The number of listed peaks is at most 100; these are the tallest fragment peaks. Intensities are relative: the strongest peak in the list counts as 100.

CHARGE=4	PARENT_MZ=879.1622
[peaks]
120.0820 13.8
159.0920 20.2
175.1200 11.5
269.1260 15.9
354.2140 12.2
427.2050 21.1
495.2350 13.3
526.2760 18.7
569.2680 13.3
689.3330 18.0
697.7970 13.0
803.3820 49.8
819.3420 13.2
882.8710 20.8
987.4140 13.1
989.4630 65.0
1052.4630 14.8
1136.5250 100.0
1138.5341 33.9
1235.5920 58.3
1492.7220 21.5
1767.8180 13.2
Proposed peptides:
#1 ASPGNIQGC[+57.0215]DLHEGDWGQVGSIVFWNYVHDR (prob. 90%)
Modifications: carbamidomethylation on C9
Molecular formula: C155H221N45O48S
Theoretical neutral mass: 3512.5956 Da
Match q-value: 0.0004
Protein match: MLP-like protein 28 (MLP28, Q9SSK9)
Ion assignments:
immonium F: 120.0820
immonium W: 159.0920
y1+: 175.1200
internal-PGN: 269.1260
y3+: 427.2050
y7++: 495.2350
y4+: 526.2760
y5+: 689.3330
y6+: 803.3820
y7+: 989.4630
y8+: 1136.5250
y9+: 1235.5920
y12+: 1492.7220

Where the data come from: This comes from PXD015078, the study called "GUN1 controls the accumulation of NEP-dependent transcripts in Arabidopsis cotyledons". The sample material stems from Arabidopsis thaliana. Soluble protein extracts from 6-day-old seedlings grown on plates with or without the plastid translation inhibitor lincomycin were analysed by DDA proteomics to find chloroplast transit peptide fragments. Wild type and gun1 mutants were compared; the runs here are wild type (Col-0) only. Recorded for this sample: strain: Col-0; genotype: wild type; material: seedlings (cotyledons); treatment: lincomycin; time: 6 days after sowing; extract: soluble protein fraction. Protease: trypsin. Instrument for these spectra: Q Exactive.